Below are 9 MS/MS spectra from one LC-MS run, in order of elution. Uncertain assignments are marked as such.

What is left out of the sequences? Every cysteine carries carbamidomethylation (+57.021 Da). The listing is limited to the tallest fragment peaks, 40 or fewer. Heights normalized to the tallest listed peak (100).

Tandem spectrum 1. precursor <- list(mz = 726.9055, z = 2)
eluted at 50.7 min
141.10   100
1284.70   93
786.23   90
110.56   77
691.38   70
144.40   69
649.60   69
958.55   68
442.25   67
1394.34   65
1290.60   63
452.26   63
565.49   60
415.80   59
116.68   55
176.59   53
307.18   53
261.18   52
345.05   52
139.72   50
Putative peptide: APPASAPVQTSVSLK
Confidence: tentative, 60%
Peak identities: 141.10 [a2]; 1284.70 [y13]; 691.38 [b8]; 958.55 [y9]

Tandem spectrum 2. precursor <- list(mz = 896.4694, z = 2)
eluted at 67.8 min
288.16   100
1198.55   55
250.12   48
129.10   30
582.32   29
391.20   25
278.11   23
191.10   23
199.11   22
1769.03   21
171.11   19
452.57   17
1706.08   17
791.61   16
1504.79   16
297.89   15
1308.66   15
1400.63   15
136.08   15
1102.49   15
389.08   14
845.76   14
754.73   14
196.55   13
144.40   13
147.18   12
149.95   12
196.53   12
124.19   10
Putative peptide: GAKPEVPVM(ox)PQGTPVPTA
Confidence: tentative, 60%
Peak identities: 288.16 [y3]; 582.32 [b6]; 191.10 [y2]; 1504.79 [b15]; 1308.66 [b13]

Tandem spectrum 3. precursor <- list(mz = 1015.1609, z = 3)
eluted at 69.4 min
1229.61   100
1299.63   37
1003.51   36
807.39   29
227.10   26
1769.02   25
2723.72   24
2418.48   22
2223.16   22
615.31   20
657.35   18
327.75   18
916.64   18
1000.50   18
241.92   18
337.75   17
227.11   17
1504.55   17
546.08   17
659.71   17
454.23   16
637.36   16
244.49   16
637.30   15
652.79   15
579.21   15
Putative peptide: KPTTQTPEEVTSPTSETPEPVAMETEVK
Confidence: tentative, 60%
Peak identities: 1229.61 [y11]; 1299.63 [b12]; 1003.51 [y9]; 807.39 [y7]; 615.31 [y11++]; 657.35 [b6]

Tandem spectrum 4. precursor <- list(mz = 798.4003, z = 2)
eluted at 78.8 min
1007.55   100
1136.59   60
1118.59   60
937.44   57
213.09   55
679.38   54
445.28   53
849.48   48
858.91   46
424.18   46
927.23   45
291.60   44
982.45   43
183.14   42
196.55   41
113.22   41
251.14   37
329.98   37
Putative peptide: ATGTEEGTGISFLQGK
Confidence: fairly confident, 90%
Peak identities: 1007.55 [y10]; 1136.59 [y11]; 1118.59 [y11-H2O]; 679.38 [y6]; 445.28 [y4]; 849.48 [y8]

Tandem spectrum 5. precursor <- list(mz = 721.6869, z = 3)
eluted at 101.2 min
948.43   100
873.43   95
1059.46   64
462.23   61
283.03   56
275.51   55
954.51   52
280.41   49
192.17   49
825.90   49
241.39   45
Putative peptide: AVIGHTYMLTQDEELWEK
Confidence: tentative, 60%
Peak identities: 948.43 [y7]; 873.43 [b8]; 1059.46 [y8-NH3]; 462.23 [y3]

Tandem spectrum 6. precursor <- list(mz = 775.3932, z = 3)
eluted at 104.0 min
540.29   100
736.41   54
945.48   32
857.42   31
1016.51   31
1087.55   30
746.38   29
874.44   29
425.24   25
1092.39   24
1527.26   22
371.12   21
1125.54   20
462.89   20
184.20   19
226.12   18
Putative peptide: RTGPGAPVLDSADAAAQFIDSHK
Confidence: fairly confident, 90%
Peak identities: 540.29 [b6]; 736.41 [b8]; 945.48 [y8]; 857.42 [y7-NH3]; 1016.51 [y9]; 1087.55 [y10]; 746.38 [y6]; 874.44 [y7]; 425.24 [internal-PVLD]; 226.12 [internal-PGA]

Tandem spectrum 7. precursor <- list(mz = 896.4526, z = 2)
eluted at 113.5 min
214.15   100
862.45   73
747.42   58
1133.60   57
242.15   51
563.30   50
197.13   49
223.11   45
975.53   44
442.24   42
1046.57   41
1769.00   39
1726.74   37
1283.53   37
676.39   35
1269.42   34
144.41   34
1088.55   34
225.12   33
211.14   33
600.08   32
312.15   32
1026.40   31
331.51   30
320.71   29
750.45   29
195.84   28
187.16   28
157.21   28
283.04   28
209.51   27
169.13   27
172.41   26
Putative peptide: QLSGGTDSALDALSDTLK
Confidence: fairly confident, 90%
Peak identities: 214.15 [a2]; 862.45 [y8]; 747.42 [y7]; 1133.60 [y11]; 242.15 [b2]; 563.30 [y5]; 975.53 [y9]; 1046.57 [y10]; 676.39 [y6]; 225.12 [b2-NH3]; 312.15 [b3-NH3]

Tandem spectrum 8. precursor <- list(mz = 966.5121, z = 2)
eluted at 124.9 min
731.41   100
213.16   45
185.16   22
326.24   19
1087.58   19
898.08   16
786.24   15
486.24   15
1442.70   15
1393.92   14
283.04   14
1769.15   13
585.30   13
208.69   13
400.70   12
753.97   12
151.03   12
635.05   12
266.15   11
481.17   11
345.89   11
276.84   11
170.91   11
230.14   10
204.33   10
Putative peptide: VLIFQEDNEIPASVMVK
Confidence: fairly confident, 90%
Peak identities: 731.41 [y7]; 213.16 [b2]; 185.16 [a2]; 326.24 [b3]; 1087.58 [y10]; 486.24 [internal-PASVM]; 1442.70 [y13-NH3]; 585.30 [internal-PASVMV]

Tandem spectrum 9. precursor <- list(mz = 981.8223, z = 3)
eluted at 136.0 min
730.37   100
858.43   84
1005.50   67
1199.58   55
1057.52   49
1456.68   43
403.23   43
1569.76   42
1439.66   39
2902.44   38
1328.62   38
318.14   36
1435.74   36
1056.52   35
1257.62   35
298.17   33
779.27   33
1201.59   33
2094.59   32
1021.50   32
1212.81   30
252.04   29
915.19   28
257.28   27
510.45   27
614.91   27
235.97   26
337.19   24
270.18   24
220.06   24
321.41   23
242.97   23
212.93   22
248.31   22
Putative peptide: YGPLSNSIAAGETLIQEGHFGAPEVTER
Confidence: fairly confident, 90%
Peak identities: 730.37 [y6]; 858.43 [y8]; 1005.50 [y9]; 1199.58 [y11]; 1456.68 [y13]; 1569.76 [y14]; 1439.66 [y13-NH3]; 1328.62 [y12]; 318.14 [b3]; 1056.52 [y20++]; 298.17 [internal-PLS]

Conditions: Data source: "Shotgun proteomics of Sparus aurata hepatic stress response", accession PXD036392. Organism(s): Sparus aurata. Sample details: material: liver; trial: hypoxia; time: 48 h. Protein cleavage by trypsin. The mass spectrometer used for acquisition was Q Exactive.